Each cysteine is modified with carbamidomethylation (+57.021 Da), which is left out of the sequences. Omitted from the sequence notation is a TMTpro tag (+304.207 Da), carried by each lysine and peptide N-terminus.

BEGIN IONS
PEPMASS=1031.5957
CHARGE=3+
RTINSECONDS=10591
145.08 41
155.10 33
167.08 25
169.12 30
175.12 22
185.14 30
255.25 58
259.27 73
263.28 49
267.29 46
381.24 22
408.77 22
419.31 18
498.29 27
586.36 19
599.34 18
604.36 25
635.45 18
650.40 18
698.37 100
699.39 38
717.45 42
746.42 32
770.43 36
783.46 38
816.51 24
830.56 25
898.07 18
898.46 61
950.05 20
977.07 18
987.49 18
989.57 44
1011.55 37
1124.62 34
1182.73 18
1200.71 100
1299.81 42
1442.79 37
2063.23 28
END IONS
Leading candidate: LGELVDGLVVPSTLVTAILEAPVTEPR
How sure: strong, 90%
PTMs: only the fixed ones; Chemical formula: C134[13C]7H239N31[15N]2O43; Precursor error: -1.7 ppm; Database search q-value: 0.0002; Protein: Vacuolar protein sorting-associated protein 52 homolog (Vps52, A0A8C2M3P1); Position in protein: 168-194; Taxon: Cricetulus griseus; Neutral mass: 3091.765 Da
Fragment ions:
| m/z | ion |
|---|---|
| 175.12 | y1 |
| 498.29 | internal PSTLV |
| 599.34 | internal PSTLVT |
| 604.36 | b3 |
| 698.37 | y6 |
| 717.45 | b4 |
| 746.42 | y14-NH3++ |
| 816.51 | b5 |
| 898.46 | y8 |
| 1011.55 | y9 |
| 1124.62 | y10 |
| 1200.71 | b9 |
| 1299.81 | b10 |

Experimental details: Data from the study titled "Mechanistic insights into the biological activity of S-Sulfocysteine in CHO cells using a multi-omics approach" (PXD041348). Sample organism: Cricetulus griseus. Experimental condition: run type: fraction series; strain: CHO-K1 GS; material: cells; extract: tryptic peptides, high pH reversed-phase fraction; fraction: fraction 4. Protease: trypsin. Mass spectrometer used: timsTOF Pro.